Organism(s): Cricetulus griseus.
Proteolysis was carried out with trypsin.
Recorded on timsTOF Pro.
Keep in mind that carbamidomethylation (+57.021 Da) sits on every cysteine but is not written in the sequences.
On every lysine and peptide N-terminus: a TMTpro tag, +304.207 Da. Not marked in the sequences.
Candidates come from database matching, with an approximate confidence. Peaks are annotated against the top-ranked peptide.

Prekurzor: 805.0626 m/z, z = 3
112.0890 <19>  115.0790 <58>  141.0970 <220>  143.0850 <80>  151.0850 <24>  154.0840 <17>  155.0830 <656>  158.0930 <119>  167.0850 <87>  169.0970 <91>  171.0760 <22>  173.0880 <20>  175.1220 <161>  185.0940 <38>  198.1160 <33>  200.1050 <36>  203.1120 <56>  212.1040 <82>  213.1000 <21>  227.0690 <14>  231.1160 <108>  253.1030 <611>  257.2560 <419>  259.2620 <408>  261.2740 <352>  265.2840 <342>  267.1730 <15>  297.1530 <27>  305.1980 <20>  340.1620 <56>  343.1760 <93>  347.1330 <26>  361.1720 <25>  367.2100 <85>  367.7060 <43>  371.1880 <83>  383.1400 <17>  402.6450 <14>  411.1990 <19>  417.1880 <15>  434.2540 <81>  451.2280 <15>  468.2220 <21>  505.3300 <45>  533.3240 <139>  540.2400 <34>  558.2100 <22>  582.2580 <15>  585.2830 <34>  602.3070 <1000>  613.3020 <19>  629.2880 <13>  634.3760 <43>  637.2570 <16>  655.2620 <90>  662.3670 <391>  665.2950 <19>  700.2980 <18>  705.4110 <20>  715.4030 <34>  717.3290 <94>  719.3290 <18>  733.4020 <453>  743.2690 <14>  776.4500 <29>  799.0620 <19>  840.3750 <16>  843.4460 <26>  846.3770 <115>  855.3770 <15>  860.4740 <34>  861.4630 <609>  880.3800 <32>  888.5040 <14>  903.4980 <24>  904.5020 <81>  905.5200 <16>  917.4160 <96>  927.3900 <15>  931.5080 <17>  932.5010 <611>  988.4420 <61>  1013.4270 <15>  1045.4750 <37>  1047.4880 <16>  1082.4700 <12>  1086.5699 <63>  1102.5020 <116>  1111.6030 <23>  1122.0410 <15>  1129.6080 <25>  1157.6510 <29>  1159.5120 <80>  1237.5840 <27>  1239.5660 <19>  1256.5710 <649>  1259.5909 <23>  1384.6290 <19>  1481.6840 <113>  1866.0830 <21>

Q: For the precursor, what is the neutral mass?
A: Using (m/z − 1.00728) × 3, the mass is 2412.166 Da.

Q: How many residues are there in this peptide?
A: 23 residues.

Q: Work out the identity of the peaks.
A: 175.1220 (y1+ +R), 602.3070 (y5+), 717.3290 (y6+ +D), 846.3770 (y7+ +E), 917.4160 (y8+ +A), 988.4420 (y9+ +A), 1045.4750 (y10+ +G), 1102.5020 (y11+ +G), 1159.5120 (y12+ +G), 1256.5710 (y13+ +P), 1384.6290 (y15+ +GA), 1481.6840 (y16+ +P), 434.2540 (b1+ +E), 533.3240 (b2+ +V), 662.3670 (b3+ +E), 733.4020 (b4+ +A), 861.4630 (b6+ +AG), 932.5010 (b7+ +A), 1086.5699 (b9+ +PG), 158.0930 (y1-NH3+), 417.1880 (y3-NH3+), 585.2830 (y5-NH3+), 700.2980 (y6-NH3+), 715.4030 (b4-H2O+), 843.4460 (b6-H2O+), 505.3300 (a2+), 634.3760 (a3+), 705.4110 (a4+), 904.5020 (a7+), 799.0620 (prec-H2O+++), 155.0830 (int. PG), 169.0970 (int. AP), 200.1050 (int. AQ), 212.1040 (int. PGG), 297.1530 (int. PAQ), 340.1620 (int. PGGGA), 411.1990 (int. PGGGAA)

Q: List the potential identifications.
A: EVEAAGAPGAPGGGAAEDPAQMR
Assignment confidence: 99%

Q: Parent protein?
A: Metadherin (Mtdh, A0A8C2QFL3), residues 90 to 112.

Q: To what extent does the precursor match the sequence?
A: theoretical_mz=805.0628; error=-0.2 ppm.

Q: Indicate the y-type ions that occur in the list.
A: y1, y5, y6, y7, y8, y9, y10, y11, y12, y13, y15 and y16.